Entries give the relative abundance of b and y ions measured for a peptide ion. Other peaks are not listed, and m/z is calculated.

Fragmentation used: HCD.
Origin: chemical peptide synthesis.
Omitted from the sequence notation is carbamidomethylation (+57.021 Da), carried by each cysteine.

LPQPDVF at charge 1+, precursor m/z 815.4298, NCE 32
702.346 / 26 y6; 650.351 / 25 b6; 605.293 / 9 y5; 551.282 / 24 b5; 477.234 / 100 y4;
380.182 / 4 y3; 339.203 / 45 b3; 265.155 / 15 y2; 211.144 / 23 b2; 166.086 / 4 y1

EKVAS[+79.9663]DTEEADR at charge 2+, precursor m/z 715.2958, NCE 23
1255.473 / 34 b11; 1172.447 / 86 y10; 1073.378 / 100 y9; 1069.409 / 62 b9; 1002.341 / 59 y8;
835.343 / 33 y7; 720.316 / 52 y6; 710.276 / 39 b6; 490.226 / 33 y4; 428.250 / 25 b4;
361.183 / 60 y3; 357.213 / 73 b3; 258.145 / 29 b2; 175.119 / 68 y1

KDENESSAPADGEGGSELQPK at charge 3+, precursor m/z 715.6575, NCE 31
1330.539 / 3 b13; 1284.607 / 6 y13; 1201.497 / 6 b12; 1187.554 / 8 y12; 1144.475 / 11 b11;
1116.517 / 19 y11; 1029.448 / 14 b10; 1001.490 / 23 y10; 958.411 / 2 b9; 944.468 / 9 y9;
887.374 / 2 b18^2; 861.358 / 100 b8; 815.426 / 90 y8; 790.321 / 15 b7; 758.404 / 24 y7;
703.289 / 7 b6; 701.383 / 14 y6; 694.284 / 1 b14^2; 678.326 / 3 y14^2; 665.773 / 1 b13^2;
642.807 / 40 y13^2; 616.257 / 10 b5; 614.351 / 11 y5; 601.252 / 4 b12^2; 515.228 / 3 b10^2;
501.249 / 1 y10^2; 487.215 / 4 b4; 485.308 / 17 y4; 479.709 / 3 b9^2; 431.183 / 2 b8^2;
373.172 / 3 b3; 372.224 / 12 y3; 351.195 / 1 y6^2; 308.632 / 2 b5^2; 244.166 / 90 y2;
147.113 / 7 y1

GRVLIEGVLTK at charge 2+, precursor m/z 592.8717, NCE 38
1038.631 / 7 b10; 937.583 / 30 b9; 872.545 / 2 y8; 824.499 / 100 b8; 759.461 / 2 y7;
725.430 / 100 b7; 668.409 / 22 b6; 646.377 / 4 y6; 539.366 / 10 b5; 517.334 / 5 y5;
460.313 / 2 y4; 426.282 / 6 b4; 363.219 / 4 b7^2; 361.245 / 14 y3; 313.198 / 4 b3;
270.187 / 2 b5^2; 248.160 / 57 y2; 214.130 / 5 b2; 147.113 / 41 y1

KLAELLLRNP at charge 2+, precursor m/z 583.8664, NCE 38
1051.662 / 3 b9; 1038.631 / 46 y9; 925.547 / 100 y8; 854.509 / 30 y7; 725.467 / 35 y6;
668.434 / 3 b6; 612.383 / 24 y5; 555.350 / 3 b5; 526.335 / 3 b9^2; 499.299 / 19 y4;
469.313 / 4 b8^2; 442.266 / 3 b4; 386.215 / 11 y3; 313.223 / 5 b3; 242.186 / 12 b2;
230.114 / 3 y2; 116.071 / 14 y1

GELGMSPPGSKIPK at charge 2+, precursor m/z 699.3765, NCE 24
1154.587 / 39 b12; 1098.598 / 22 y11; 910.536 / 63 y9; 823.504 / 100 y8; 726.451 / 6 y7;
606.344 / 48 y12^2; 575.249 / 30 b6; 549.802 / 24 y11^2; 521.292 / 9 y10^2; 488.217 / 15 b5;
455.771 / 4 y9^2; 357.250 / 4 y3; 357.177 / 11 b4; 300.155 / 3 b3; 244.166 / 51 y2;
187.071 / 5 b2; 147.113 / 4 y1

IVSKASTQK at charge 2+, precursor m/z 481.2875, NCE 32
848.484 / 17 y8; 815.462 / 2 b8; 749.415 / 100 y7; 687.404 / 1 b7; 662.383 / 11 y6;
534.288 / 25 y5; 499.324 / 2 b5; 463.251 / 13 y4; 424.745 / 27 y8^2; 376.219 / 4 y3;
375.211 / 30 y7^2; 331.695 / 3 y6^2; 300.192 / 3 b3; 275.171 / 2 y2; 213.160 / 28 b2;
147.113 / 20 y1

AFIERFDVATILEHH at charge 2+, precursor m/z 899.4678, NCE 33
1642.859 / 17 b14; 1505.800 / 74 b13; 1376.757 / 20 b12; 1263.673 / 20 b11; 1150.589 / 20 b10;
1049.542 / 9 b9; 978.504 / 6 b8; 919.500 / 4 y8; 879.436 / 19 b7; 821.933 / 15 b14^2;
820.431 / 2 y7; 749.394 / 4 y6; 669.352 / 2 y11^2; 648.346 / 3 y5; 632.340 / 2 b11^2;
617.341 / 4 b5; 575.798 / 9 b10^2; 535.262 / 9 y4; 525.274 / 3 b9^2; 489.756 / 2 b8^2;
422.178 / 12 y3; 332.197 / 2 b3; 293.136 / 29 y2; 219.113 / 6 b2; 156.077 / 100 y1

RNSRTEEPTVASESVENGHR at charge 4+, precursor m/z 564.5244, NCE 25
886.924 / 12 b16^2; 822.403 / 25 b15^2; 798.385 / 25 y7; 772.869 / 75 b14^2; 729.353 / 100 b13^2;
711.353 / 12 y6; 664.831 / 50 b12^2; 621.315 / 75 b11^2; 612.285 / 75 y5; 585.797 / 50 b10^2;
536.263 / 25 b9^2; 515.581 / 12 b14^3; 483.242 / 38 y4; 399.696 / 25 y7^2

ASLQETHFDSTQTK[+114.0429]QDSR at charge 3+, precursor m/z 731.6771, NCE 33
1446.650 / 3 b13; 1426.656 / 22 y11; 1345.602 / 4 b12; 1279.587 / 22 y10; 1217.543 / 5 b11;
1164.560 / 16 y9; 1116.496 / 10 b10; 1077.528 / 10 y8; 1061.493 / 12 y17^2; 1029.464 / 16 b9;
1017.977 / 17 y16^2; 1009.956 / 4 b17^2; 976.481 / 24 y7; 961.435 / 17 y15^2; 914.437 / 7 b8;
897.406 / 19 y14^2; 848.422 / 83 y6; 832.885 / 17 y13^2; 782.361 / 25 y12^2; 767.368 / 7 b7;
747.374 / 50 y5; 713.831 / 4 y11^2; 539.268 / 3 y8^2; 529.262 / 3 b5; 515.235 / 3 b9^2;
505.237 / 50 y4; 424.715 / 10 y6^2; 400.219 / 3 b4; 377.178 / 19 y3; 374.191 / 5 y5^2;
262.151 / 100 y2; 175.119 / 8 y1; 159.076 / 15 b2